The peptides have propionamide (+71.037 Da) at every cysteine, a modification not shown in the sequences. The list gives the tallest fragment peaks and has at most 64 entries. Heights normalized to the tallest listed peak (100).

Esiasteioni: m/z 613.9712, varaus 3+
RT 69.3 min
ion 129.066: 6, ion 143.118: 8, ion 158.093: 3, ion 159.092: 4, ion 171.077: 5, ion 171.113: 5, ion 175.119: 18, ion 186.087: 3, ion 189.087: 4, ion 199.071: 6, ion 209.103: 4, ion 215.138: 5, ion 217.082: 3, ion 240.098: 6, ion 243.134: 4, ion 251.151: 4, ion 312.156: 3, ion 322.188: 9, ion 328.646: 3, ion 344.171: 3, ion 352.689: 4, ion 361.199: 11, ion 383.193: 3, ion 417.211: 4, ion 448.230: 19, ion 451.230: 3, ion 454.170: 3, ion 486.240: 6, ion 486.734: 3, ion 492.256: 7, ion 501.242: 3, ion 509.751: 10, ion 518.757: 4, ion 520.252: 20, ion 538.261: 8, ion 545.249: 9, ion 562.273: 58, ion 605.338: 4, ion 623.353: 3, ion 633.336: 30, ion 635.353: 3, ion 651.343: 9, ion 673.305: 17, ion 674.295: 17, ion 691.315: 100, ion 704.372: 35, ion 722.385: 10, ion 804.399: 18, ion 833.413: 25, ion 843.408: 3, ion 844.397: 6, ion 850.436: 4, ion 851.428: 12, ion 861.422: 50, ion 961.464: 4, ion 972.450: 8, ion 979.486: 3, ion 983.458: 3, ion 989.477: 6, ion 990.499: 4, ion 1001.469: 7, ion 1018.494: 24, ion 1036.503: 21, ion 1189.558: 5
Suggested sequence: ESLAHLAEQGLENSWR
Confidence: almost certain, 99%
PTMs: none
Intensity explained: 88%
Backbone bonds with an ion: 12 of 15
Protein's organism: Bos taurus
Precursor neutral mass: 1838.892 Da
Fragment matches: int GL-CO at 143.118 | y1-NH3+ at 158.093 | imm W at 159.092 | int GL at 171.113 | y1+ at 175.119 | int QG at 186.087 | a2+ at 189.087 | b2-H2O+ at 199.071 | int AH at 209.103 | int LE-CO at 215.138 | b2+ at 217.082 | int LE at 243.134 | int HL at 251.151 | b3-H2O+ at 312.156 | int LAH at 322.188 | y2-NH3+ at 344.171 | b7-H2O++ at 352.689 | y2+ at 361.199 | b4-H2O+ at 383.193 | b8-H2O++ at 417.211 | y3+ at 448.230 | int HLAE at 451.230 | y8-H2O++ at 486.240 | y8-NH3++ at 486.734 | b10-H2O++ at 509.751 | b10++ at 518.757 | b5-H2O+ at 520.252 | b5+ at 538.261 | y4-NH3+ at 545.249 | y4+ at 562.273 | a6+ at 623.353 | b6-H2O+ at 633.336 | b6+ at 651.343 | y5-H2O+ at 673.305 | y5-NH3+ at 674.295 | y5+ at 691.315 | b7-H2O+ at 704.372 | b7+ at 722.385 | y6+ at 804.399 | y7-H2O+ at 843.408 | y7-NH3+ at 844.397 | b8+ at 851.428 | y7+ at 861.422 | y8-NH3+ at 972.450 | b9+ at 979.486 | y8+ at 989.477 | b10-H2O+ at 1018.494 | b10+ at 1036.503 | y10+ at 1189.558

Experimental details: The sample under study is from Bos taurus. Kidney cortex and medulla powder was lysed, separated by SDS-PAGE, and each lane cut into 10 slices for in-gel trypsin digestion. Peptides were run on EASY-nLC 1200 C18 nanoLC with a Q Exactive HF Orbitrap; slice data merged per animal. Sample details: strain: German Holstein; material: kidney cortex and medulla; medium: total mixed ration, 15% crude protein. Protein cleavage by trypsin. The mass spectrometer was Q Exactive HF.